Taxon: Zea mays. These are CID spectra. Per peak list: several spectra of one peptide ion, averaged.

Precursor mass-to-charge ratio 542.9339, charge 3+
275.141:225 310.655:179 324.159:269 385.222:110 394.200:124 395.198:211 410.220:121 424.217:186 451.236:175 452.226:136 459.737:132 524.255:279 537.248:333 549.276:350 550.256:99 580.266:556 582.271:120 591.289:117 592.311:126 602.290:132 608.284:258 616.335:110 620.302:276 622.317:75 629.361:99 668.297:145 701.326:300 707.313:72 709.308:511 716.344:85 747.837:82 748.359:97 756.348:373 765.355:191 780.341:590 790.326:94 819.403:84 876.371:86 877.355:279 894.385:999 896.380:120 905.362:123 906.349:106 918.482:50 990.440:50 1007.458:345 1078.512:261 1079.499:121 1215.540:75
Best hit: PQSVHALNAEEFER
Assignment confidence: 0.99
Mods: none; Chemical formula: C70H107N21O24; Calculated mass: 1625.7798 Da; Intensity explained: 82%; Bond coverage: 10 of 13; Residues the ladder does not order: S3-V4, F12-R14
Peaks accounted for: 451.236 = y3+; 580.266 = y4+; 709.308 = y5+; 780.341 = y6+; 894.385 = y7+; 1007.458 = y8+; 1078.512 = y9+; 1215.540 = y10+; 608.284 = y10++; 701.326 = y12++; 765.355 = y13++; 549.276 = b5+; 275.141 = b5++; 620.302 = b6+; 310.655 = b6++; 424.217 = b8++; 918.482 = b9+; 459.737 = b9++; 524.255 = b10++; 876.371 = y7-H2O+; 877.355 = y7-NH3+; 990.440 = y8-NH3+; 756.348 = y13-H2O++; 394.200 = b4-H2O+; 395.198 = b4-NH3+; 602.290 = b6-H2O+; 716.344 = b7-NH3+; 592.311 = a6+; 537.248 = precursor-NH3+++; 324.159 = int(SVH); 452.226 = int(QSVH); 1079.499 = y9+ M+1